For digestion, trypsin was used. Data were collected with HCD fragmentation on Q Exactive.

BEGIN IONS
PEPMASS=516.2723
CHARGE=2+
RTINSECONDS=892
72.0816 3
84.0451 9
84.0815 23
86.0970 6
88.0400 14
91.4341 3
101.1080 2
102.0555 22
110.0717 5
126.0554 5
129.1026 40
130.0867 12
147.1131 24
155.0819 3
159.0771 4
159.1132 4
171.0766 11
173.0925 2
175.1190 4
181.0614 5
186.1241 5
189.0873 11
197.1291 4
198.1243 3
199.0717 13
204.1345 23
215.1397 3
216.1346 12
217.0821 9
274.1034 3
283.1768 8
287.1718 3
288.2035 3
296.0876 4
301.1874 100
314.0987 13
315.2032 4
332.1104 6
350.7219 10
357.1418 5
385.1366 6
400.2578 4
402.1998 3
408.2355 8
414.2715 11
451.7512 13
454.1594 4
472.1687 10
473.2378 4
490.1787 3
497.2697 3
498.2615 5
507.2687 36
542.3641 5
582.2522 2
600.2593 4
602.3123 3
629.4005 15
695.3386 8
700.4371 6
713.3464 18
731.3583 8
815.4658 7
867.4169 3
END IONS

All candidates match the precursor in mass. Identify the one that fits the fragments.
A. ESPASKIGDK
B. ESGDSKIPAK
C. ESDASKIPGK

ESDASKIPGK, option C.

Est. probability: 99%
Peak assignments:
84.0451	immonium E-18
84.0815	immonium K-17
86.0970	immonium L/I
88.0400	immonium D
101.1080	immonium K
102.0555	a1
129.1026	y1-18
130.0867	y1-17
147.1131	y1
155.0819	PG internal
159.0771	AS internal
186.1241	y2-18
189.0873	a2
198.1243	SK-18 internal
199.0717	b2-18
204.1345	y2
216.1346	SK internal
217.0821	b2
274.1034	SDA internal
283.1768	y3-18
287.1718	ASK internal
301.1874	y3
314.0987	b3-18
315.2032	y6^2+
332.1104	b3
350.7219	y7^2+
385.1366	b4-18
400.2578	ASKI internal
402.1998	DASK internal
408.2355	y8^2+
414.2715	y4
451.7512	y9^2+
472.1687	b5-18
490.1787	b5
507.2687	prec-18^2+
542.3641	y5
600.2593	b6-18
629.4005	y6
700.4371	y7
713.3464	b7-18
731.3583	b7
815.4658	y8
867.4169	b9-18